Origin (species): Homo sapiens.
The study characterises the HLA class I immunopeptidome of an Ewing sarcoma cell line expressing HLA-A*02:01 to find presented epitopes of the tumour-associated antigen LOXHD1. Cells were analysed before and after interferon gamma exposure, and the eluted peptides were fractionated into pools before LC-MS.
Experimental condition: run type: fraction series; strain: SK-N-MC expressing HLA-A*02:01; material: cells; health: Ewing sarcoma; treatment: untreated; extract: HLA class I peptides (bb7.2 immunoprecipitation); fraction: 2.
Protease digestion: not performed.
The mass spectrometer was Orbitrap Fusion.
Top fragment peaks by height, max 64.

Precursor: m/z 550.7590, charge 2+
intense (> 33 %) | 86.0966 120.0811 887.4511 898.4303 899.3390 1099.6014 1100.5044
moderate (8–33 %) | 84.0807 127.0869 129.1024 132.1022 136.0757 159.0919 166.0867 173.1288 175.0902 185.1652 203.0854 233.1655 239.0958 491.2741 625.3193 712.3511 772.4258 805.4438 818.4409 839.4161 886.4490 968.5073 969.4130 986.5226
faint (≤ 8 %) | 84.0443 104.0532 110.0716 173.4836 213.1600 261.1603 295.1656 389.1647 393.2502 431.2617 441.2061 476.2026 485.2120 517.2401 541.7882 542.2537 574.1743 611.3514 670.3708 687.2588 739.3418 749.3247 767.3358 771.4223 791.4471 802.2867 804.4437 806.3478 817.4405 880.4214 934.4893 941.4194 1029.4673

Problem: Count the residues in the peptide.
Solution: Residues: 9.

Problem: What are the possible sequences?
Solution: AMWSKDSYL
P(correct): 0.99

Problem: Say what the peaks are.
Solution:
132.1022 → y1 +L
295.1656 → y2 +Y
625.3193 → y5 +KDS
712.3511 → y6 +S
898.4303 → y7 +W
1029.4673 → y8 +M
203.0854 → b2 +AM
389.1647 → b3 +W
806.3478 → b7
969.4130 → b8 +Y
485.2120 → b8^2
880.4214 → y7-18
441.2061 → y7-17^2
175.0902 → a2
941.4194 → a8
1100.5044 → prec
517.2401 → int(WSKD)
84.0807 → K-17 immonium
86.0966 → L/I immonium
104.0532 → M immonium
136.0757 → Y immonium
159.0919 → W immonium

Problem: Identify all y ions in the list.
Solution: y1, y2, y5, y6, y7 and y8.